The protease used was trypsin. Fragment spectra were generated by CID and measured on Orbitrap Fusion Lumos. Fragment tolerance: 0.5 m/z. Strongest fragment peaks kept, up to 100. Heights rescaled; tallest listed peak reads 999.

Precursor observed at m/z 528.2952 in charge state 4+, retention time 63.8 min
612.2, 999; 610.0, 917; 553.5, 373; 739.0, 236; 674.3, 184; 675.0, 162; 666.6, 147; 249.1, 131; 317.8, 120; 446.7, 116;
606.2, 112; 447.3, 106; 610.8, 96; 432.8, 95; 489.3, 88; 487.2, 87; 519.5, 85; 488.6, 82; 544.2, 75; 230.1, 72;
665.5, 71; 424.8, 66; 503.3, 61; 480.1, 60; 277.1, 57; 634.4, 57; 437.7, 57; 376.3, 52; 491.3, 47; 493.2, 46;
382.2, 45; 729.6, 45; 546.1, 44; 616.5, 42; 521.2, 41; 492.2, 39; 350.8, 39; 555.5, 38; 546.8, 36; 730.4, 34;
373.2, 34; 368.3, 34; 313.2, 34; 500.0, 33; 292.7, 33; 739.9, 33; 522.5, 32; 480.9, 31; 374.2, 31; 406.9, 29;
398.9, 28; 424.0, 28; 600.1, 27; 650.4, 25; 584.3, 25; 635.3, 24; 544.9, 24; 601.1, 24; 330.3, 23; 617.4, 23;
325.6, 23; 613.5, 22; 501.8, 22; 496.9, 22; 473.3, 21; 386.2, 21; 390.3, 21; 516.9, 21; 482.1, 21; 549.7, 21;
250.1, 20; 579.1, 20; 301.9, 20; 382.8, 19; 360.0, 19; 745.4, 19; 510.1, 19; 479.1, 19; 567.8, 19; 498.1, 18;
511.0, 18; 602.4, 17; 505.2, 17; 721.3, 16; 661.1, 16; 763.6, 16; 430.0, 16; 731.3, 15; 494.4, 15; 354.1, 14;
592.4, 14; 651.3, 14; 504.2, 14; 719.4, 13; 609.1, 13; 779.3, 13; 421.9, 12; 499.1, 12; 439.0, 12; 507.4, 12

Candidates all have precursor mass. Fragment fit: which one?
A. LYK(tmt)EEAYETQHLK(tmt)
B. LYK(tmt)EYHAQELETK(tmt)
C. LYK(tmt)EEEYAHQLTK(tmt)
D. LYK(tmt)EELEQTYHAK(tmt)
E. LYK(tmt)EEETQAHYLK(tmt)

(D)
Matched b and y ions per candidate: 18 for A, 22 for B, 20 for C, 26 for D and 23 for E.

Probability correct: 0.99
Fragment matches: 249.1 = a2, 277.1 = b2, 317.8 = b3(2+), 376.3 = y1, 446.7 = b5(2+), 447.3 = y2, 488.6 = y6(2+), 553.5 = y7(2+), 584.3 = y3, 610.0 = y8(2+), 612.2 = y11(3+), 634.4 = b3, 635.3 = b3 isotope, 666.6 = y12(3+), 674.3 = y9(2+), 739.0 = y10(2+)